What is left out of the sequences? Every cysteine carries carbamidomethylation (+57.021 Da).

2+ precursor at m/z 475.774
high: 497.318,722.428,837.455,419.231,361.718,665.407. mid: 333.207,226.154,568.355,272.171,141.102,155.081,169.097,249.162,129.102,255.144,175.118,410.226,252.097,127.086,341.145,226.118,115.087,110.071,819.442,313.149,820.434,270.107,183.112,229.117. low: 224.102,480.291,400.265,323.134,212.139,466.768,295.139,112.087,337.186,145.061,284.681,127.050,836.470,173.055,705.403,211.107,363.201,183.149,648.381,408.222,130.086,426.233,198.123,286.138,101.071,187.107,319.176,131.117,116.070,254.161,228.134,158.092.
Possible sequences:
* IN[Deamidated]GPAPKPR, almost certain, 99%
PTMs: deamidation on N2
Calculated mass: 949.5345 Da
Bond coverage: 8 of 8
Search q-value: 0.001
Taxon: Rattus norvegicus
Order taken from the database: none
Fragment matches: 112.087 imm R-NH3 | 127.086 int GP-CO | 141.102 int PA-CO | 145.061 int N[Deamidated]G-CO | 155.081 int GP | 158.092 y1-NH3 | 169.097 int PA | 173.055 int N[Deamidated]G | 175.118 y1 | 211.107 b2-H2O | 226.118 int GPA | 226.154 int PK | 229.117 b2 | 249.162 y4²⁺ | 254.161 y2-H2O | 255.144 y2-NH3 | 270.107 int N[Deamidated]GP | 272.171 y2 | 284.681 y5²⁺ | 286.138 b3 | 333.207 y6²⁺ | 341.145 int N[Deamidated]GPA | 361.718 y7²⁺ | 400.265 y3 | 419.231 y8²⁺ | 466.768 parent-H2O²⁺ | 480.291 y4-NH3 | 497.318 y4 | 568.355 y5 | 648.381 y6-NH3 | 665.407 y6 | 705.403 y7-NH3 | 722.428 y7 | 820.434 y8-NH3 | 837.455 y8

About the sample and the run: The origin of the sample is Rattus norvegicus. Sample conditions: method: nanoLC-MS/MS, data-dependent acquisition, label-free. Proteins were cut into peptides with trypsin.